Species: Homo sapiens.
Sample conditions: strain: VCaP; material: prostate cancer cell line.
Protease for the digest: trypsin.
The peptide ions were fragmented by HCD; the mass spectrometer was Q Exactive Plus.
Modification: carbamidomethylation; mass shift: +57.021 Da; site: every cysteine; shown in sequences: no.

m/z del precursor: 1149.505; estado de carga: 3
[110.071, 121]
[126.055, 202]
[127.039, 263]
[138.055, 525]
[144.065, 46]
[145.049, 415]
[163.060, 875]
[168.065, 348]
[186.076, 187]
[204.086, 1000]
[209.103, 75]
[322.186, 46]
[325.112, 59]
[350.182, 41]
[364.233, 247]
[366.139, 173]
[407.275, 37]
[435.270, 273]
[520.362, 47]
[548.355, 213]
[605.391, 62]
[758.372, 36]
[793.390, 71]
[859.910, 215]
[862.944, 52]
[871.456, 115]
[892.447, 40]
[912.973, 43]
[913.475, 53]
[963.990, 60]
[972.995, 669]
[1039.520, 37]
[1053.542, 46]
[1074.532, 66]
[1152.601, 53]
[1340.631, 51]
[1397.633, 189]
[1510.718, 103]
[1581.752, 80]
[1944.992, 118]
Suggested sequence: LLHALGGDDFLGMLN(HexNAc2Hex8)R at M+2
Confidence: probable, 90%
PTMs: an N-glycan of composition HexNAc2Hex8 on N15; Elemental formula: C141H230N24O72S; Calculated mass: 3443.4795 Da; Explained intensity: 61%; Cleavages seen: 7 of 15; Organism: Homo sapiens
Matched peaks:
ion	m/z
y14++	758.372
b3	364.233
b4	435.270
b5	548.355
b9	892.447
b10	1039.520
b11	1152.601
a4	407.275
a5	520.362
HexNAc fragment	138.055
HexNAc fragment	144.065
HexNAc-2H2O	168.065
HexNAc-H2O	186.076
HexNAc	204.086
HexHexNAc	366.139
Y0++	871.456
Y1++	972.995
Y2++	1074.532
Y1	1944.992
int(HA)	209.103
int(LHA)	322.186
Imm-H	110.071